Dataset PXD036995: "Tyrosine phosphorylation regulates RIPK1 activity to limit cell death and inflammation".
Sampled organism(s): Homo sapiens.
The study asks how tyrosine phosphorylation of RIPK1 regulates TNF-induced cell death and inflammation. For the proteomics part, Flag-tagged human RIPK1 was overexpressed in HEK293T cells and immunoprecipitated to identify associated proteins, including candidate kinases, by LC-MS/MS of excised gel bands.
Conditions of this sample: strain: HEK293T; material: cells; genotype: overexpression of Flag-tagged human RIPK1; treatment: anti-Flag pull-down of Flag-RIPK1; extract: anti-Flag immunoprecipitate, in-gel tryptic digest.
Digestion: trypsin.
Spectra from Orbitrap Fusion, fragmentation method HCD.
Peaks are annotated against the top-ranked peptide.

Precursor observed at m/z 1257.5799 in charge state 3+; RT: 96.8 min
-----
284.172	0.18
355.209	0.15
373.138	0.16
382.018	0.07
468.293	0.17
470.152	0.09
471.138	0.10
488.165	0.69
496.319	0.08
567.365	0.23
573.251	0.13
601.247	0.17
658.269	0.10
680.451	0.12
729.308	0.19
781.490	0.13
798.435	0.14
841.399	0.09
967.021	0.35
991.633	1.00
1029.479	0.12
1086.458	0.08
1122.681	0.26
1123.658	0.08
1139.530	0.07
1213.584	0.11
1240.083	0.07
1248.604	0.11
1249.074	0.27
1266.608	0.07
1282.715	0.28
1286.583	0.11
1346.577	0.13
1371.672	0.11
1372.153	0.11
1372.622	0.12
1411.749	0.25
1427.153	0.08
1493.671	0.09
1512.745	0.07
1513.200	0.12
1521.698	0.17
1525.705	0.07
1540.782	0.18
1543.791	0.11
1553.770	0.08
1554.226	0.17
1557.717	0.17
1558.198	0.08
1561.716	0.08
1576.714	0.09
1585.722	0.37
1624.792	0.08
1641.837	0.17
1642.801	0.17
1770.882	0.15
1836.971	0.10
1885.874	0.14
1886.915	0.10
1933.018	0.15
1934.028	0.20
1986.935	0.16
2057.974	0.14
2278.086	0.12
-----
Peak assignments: 284.172 y2 +HK; 355.209 y3 +A; 468.293 y4 +L; 567.365 y5 +V; 680.451 y6 +I; 781.490 y7 +T; 991.633 y9 +PL; 496.319 y9²⁺; 1122.681 y10 +M; 1282.715 y11 +C(cam); 1411.749 y12 +E; 1540.782 y13 +E; 1641.837 y14 +T; 1770.882 y15 +E; 1885.874 y16 +D; 1986.935 y17 +T; 2057.974 y18 +A; 1029.479 y18²⁺; 2278.086 y20 +GY; 1139.530 y20²⁺; 1286.583 y22²⁺ +M(ox)F; 1371.672 y24²⁺ +GL; 1521.698 y27²⁺ +GDQ; 1585.722 y29²⁺ +GA; 373.138 b3 +NEE; 488.165 b4 +D; 601.247 b5 +I; 658.269 b6 +G; 729.308 b7 +A; 1346.577 b13; 1624.792 y14-NH3; 1427.153 y25-NH3²⁺; 1513.200 y27-NH3²⁺; 1576.714 y29-H2O²⁺; 470.152 b4-H2O; 471.138 b4-NH3; 573.251 a5
Shortlist:
#1 NEEDIGAGDQGLM(ox)FGYATDETEEC(cam)MPLTIVLAHK | 99%
Modifications: oxidation on M13 and carbamidomethylation on C24 | Elemental formula: C160H248N40O59S3 | Calculated monoisotopic mass: 3769.6797 Da | Precursor error: +10.1 ppm | Cleavages seen: 25 of 33 | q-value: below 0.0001 | Protein: S-adenosylmethionine synthase isoform type-2 (MAT2A, P31153) | Precursor neutral mass: 3769.718 Da | Residues whose order the peaks leave open: N1-E3, G8-Q10, G11-L12, G15-Y16, P26-L27, H33-K34